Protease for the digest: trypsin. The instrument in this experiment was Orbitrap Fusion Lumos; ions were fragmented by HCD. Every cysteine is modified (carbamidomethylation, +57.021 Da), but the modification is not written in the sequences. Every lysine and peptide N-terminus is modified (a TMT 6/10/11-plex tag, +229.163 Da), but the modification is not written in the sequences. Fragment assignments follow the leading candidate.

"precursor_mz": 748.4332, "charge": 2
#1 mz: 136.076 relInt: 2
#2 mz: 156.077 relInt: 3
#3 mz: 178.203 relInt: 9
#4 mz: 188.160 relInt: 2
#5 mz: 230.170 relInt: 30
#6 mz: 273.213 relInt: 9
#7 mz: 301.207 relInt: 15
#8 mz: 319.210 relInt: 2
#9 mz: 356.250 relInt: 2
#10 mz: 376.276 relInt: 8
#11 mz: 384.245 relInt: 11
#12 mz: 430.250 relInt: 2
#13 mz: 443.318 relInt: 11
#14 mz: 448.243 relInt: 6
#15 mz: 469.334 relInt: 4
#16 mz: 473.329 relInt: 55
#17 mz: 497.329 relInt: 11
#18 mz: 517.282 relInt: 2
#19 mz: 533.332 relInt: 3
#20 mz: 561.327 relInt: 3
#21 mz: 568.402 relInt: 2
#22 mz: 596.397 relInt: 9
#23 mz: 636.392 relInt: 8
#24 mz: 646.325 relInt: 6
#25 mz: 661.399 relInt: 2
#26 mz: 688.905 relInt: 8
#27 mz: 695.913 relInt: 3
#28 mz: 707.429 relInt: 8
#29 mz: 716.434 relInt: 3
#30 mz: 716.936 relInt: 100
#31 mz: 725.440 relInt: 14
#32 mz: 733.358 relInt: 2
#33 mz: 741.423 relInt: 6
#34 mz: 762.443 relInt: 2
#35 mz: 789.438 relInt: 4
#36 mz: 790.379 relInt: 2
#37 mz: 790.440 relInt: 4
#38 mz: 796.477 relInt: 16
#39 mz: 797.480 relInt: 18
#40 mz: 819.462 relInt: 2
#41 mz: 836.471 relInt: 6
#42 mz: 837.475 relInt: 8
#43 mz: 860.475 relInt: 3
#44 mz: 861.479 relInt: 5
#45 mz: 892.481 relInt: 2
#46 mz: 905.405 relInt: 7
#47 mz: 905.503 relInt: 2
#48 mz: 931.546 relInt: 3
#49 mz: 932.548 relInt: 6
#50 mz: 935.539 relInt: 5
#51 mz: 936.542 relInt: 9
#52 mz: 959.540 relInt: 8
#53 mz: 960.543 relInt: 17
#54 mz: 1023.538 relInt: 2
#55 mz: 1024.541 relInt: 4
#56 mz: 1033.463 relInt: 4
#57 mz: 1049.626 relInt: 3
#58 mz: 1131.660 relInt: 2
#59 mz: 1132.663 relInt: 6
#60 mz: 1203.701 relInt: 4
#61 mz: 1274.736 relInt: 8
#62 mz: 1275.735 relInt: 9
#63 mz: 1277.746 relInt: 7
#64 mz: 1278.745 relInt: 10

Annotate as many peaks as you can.
473.329: y2, 230.170: cleaved tag, 796.477: b6-CH4SO, 301.207: b1, 725.440: b5-CH4SO, 384.245: b2-CH4SO, 497.329: b3-CH4SO, 273.213: a1, 596.397: b4-CH4SO, 376.276: y1, 636.392: y3, 959.540: b7-CH4SO, 707.429: y4, 448.243: b2, 836.471: y5, 935.539: y6, 789.438: b5, 533.332: a3, 561.327: b3, 716.434: precursor-CH4SO^2, 860.475: b6, 136.076: Y immonium, 1023.538: b7, 1131.660: y8-CH4SO

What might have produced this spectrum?
  AM[+15.9949]IVEAYPK, probability 99%

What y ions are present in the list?
y1, y2, y3, y4, y5 and y6.

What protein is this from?
Trifunctional enzyme subunit beta, mitochondrial (Hadhb, Q99JY0), residues 467 to 475.